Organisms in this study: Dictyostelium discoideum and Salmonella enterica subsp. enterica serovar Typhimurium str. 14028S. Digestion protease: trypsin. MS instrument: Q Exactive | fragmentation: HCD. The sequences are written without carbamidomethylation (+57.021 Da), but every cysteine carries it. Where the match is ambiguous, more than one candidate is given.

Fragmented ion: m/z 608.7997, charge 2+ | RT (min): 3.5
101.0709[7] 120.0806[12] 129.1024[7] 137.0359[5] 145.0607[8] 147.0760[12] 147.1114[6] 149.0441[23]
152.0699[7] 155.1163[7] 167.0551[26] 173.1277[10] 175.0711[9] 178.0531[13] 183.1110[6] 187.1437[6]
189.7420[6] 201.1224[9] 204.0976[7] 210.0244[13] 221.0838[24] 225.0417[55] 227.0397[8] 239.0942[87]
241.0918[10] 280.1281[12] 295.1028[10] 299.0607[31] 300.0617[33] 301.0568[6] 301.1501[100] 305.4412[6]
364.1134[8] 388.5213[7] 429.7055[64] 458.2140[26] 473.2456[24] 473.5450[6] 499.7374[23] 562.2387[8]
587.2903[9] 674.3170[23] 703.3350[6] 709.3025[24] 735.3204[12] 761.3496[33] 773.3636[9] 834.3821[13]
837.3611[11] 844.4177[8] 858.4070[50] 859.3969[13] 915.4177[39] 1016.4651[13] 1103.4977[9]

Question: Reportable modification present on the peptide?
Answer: No, there is none to report.

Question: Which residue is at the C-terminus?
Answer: Arginine, R.

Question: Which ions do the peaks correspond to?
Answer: 473.2456 -> y4 | 587.2903 -> y5 +N | 674.3170 -> y6 +S | 761.3496 -> y7 +S | 858.4070 -> y8 +P | 429.7055 -> y8++ | 915.4177 -> y9 +G | 458.2140 -> y9++ | 1016.4651 -> y10 +T | 1103.4977 -> y11 +S | 201.1224 -> b2 +IS | 499.7374 -> y10-H2O++ | 183.1110 -> b2-H2O | 173.1277 -> a2

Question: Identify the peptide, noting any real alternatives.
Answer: ISTGPSSNPNSR, 99%